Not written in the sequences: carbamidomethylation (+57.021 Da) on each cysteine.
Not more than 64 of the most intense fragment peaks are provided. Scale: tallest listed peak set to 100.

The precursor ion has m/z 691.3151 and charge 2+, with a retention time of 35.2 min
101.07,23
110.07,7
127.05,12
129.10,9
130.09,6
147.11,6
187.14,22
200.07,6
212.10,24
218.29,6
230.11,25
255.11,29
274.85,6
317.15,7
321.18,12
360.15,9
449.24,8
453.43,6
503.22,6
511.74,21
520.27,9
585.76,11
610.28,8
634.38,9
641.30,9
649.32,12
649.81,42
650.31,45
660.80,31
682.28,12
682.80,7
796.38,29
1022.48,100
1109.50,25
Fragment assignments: 147.11 y1; 321.18 y3; 520.27 y5; 649.32 y6; 796.38 y7; 1022.48 y9; 511.74 y9 2+; 1109.50 y10; 360.15 b3; 129.10 y1-H2O; 130.09 y1-NH3; 610.28 y11-H2O 2+; 255.11 b2-H2O; 682.80 precursor-NH3 2+; 101.07 imm. Q
Proposed sequence: (carb)-TQSPEFEAQSSK [very strong, 99%]
PTMs: carbamylation on the N-terminus | Share of listed intensity explained: 51% | Protein match: Zinc finger protein 768 (ZNF768, Q9H5H4) | Protein's organism: Homo sapiens | Measured neutral mass: 1380.616 Da

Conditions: Sampled organism(s): Homo sapiens. Sample conditions: strain: U2OS; extract: His10-SUMO-2 conjugate purification (denaturing). The digestion used trypsin. The experiment used HCD for fragmentation.